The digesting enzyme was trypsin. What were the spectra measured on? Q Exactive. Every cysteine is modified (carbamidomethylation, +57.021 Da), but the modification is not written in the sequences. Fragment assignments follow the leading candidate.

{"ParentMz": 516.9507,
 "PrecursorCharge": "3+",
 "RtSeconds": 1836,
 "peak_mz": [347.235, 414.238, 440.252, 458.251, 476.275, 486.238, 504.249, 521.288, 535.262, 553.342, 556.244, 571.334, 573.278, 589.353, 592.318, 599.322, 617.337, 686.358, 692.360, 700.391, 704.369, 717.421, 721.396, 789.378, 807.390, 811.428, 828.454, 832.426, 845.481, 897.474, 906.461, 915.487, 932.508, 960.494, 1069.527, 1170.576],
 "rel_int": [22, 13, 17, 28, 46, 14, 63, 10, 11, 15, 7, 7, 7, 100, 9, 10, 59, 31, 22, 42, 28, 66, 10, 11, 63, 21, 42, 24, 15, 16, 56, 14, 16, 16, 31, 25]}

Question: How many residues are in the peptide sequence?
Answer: It contains 13 residues.

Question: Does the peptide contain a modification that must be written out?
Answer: Yes. Present: oxidation on M3.

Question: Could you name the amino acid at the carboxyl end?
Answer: That is lysine (K).

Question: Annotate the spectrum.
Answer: y3 (347.24), y4 (476.28), y5 (589.35), y6 (717.42), y7 (845.48), y8 (932.51), b4 (504.25), b5 (617.34), b6 (704.37), b7 (832.43), b8 (960.49), y6-NH3 (700.39), y7-NH3 (828.45), y7-H2O++ (414.24), y8-NH3 (915.49), y8-NH3++ (458.25), b4-CH4SO (440.25), b4-H2O (486.24), b5-CH4SO (553.34), b5-H2O (599.32), b6-H2O (686.36)

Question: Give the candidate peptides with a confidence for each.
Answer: KLM[+15.9949]DISQQLETVK [very strong]
Probably co-isolated: FDITYVDTNSDKK (3+), giving y6 (692.36), y7 (807.39), y8 (906.46), y9 (1069.53), y10 (1170.58)